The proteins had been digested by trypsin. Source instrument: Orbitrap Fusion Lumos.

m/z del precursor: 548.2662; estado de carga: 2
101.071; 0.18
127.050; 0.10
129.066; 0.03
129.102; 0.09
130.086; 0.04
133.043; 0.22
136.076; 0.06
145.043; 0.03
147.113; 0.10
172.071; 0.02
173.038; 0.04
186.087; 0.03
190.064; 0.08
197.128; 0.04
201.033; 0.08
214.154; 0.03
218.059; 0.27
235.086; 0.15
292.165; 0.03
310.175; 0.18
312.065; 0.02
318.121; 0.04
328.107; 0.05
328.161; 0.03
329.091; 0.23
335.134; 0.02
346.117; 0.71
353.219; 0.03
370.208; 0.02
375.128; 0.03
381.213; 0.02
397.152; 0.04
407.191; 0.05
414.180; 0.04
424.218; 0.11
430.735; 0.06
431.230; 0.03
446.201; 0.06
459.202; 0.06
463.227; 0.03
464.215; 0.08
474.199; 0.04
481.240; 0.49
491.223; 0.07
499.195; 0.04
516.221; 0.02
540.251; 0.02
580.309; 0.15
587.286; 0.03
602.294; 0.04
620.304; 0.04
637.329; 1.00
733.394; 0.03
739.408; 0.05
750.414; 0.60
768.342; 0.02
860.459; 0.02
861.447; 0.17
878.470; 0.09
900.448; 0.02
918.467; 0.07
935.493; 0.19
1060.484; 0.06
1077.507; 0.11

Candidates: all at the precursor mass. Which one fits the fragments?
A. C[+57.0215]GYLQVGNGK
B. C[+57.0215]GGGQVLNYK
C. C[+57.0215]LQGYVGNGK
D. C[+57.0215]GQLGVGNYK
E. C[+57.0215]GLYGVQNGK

D
Totals of matched b and y ions: 4 for A, 6 for B, 4 for C, 13 for D and 4 for E.

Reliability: 99%
Peak identities:
| m/z | ion |
|---|---|
| 147.113 | y1 |
| 310.175 | y2 |
| 424.218 | y3 |
| 481.240 | y4 |
| 580.309 | y5 |
| 637.329 | y6 |
| 750.414 | y7 |
| 878.470 | y8 |
| 935.493 | y9 |
| 218.059 | b2 |
| 346.117 | b3 |
| 459.202 | b4 |
| 516.221 | b5 |
| 129.102 | y1-H2O |
| 130.086 | y1-NH3 |
| 292.165 | y2-H2O |
| 407.191 | y3-NH3 |
| 463.227 | y4-H2O |
| 464.215 | y4-NH3 |
| 620.304 | y6-NH3 |
| 861.447 | y8-NH3 |
| 431.230 | y8-NH3 2+ |
| 918.467 | y9-NH3 |
| 328.107 | b3-H2O |
| 329.091 | b3-NH3 |
| 499.195 | b5-NH3 |
| 768.342 | b8-H2O |
| 133.043 | a1 |
| 190.064 | a2 |
| 318.121 | a3 |
| 172.071 | GN internal |
| 186.087 | GQ internal |
| 328.161 | GVGN internal |
| 335.134 | GNY internal |
| 101.071 | immonium Q |
| 136.076 | immonium Y |